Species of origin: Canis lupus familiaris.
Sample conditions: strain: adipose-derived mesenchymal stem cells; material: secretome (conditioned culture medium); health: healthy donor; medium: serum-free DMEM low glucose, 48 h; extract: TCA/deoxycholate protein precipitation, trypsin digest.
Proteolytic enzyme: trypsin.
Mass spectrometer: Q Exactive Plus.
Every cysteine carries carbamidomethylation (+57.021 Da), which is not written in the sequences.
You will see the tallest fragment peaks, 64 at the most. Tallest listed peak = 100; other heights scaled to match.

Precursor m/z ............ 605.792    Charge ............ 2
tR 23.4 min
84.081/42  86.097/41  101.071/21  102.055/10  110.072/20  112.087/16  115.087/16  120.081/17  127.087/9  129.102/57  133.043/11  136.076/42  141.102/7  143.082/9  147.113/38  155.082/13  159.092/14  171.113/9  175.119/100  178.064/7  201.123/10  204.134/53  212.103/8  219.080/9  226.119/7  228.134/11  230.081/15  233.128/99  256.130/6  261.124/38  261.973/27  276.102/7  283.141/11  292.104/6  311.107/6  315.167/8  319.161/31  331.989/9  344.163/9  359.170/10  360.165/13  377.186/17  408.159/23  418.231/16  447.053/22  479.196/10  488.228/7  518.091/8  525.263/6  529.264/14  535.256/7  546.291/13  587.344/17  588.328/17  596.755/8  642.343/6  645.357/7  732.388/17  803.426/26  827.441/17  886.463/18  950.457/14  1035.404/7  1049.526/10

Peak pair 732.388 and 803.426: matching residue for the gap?
Peak-to-peak difference 71.038; matches alanine (A), residue mass 71.037.

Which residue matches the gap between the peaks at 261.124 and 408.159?
A residue mass of 147.035, that of methionine (M) with oxidation, matches the observed gap of 147.035.

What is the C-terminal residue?
Lysine, K.

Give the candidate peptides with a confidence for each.
PYM[Oxidation]ASVQVDGK
Estimated confidence: confident

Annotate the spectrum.
147.113 [y1 +K], 204.134 [y2 +G], 319.161 [y3 +D], 418.231 [y4 +V], 546.291 [y5 +Q], 645.357 [y6 +V], 732.388 [y7 +S], 803.426 [y8 +A], 950.457 [y9 +M[Oxidation]], 261.124 [b2 +PY], 408.159 [b3 +M[Oxidation]], 479.196 [b4 +A], 129.102 [y1-H2O], 529.264 [y5-NH3], 886.463 [y9-CH4SO], 1049.526 [y10-CH4SO], 344.163 [b3-CH4SO], 233.128 [a2], 315.167 [int(SVQ)], 84.081 [imm. K-NH3], 101.071 [imm. Q], 136.076 [imm. Y]